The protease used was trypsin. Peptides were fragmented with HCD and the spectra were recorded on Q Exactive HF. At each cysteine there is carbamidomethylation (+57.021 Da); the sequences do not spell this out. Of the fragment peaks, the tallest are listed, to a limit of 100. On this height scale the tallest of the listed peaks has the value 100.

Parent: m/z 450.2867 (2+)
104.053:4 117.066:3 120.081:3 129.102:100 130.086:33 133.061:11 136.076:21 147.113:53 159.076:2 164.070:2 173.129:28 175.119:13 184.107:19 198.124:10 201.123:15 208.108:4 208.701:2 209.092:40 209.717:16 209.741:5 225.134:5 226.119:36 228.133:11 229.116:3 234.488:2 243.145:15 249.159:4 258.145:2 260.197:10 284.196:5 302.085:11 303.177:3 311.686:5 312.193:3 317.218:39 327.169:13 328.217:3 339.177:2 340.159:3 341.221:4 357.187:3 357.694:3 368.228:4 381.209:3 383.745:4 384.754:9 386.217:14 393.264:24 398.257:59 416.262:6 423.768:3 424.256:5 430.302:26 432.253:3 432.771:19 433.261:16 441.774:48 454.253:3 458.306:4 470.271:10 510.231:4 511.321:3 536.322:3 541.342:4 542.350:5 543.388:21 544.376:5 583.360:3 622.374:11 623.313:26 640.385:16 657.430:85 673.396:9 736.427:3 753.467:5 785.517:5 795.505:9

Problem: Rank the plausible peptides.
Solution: NKNIIGIK, probability 99%

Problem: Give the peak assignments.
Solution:
y1-H2O: 129.102
y6: 657.430
y1: 147.113
precursor-NH3 2+: 441.774
y3: 317.218
b2-NH3: 226.119
y1-NH3: 130.086
y4: 430.302
y7 2+: 393.264
y5: 543.388
b6: 640.385
b2: 243.145
b6-H2O: 622.374
NI internal: 228.133
y2: 260.197
b4: 470.271
y7-NH3 2+: 384.754
y7: 785.517
b2-H2O: 225.134
b6-H2O 2+: 311.686
b7: 753.467
IIG internal: 284.196
b7-H2O 2+: 368.228
b7-NH3: 736.427
b3: 357.187
b5: 583.360
b3-NH3: 340.159
b3-H2O: 339.177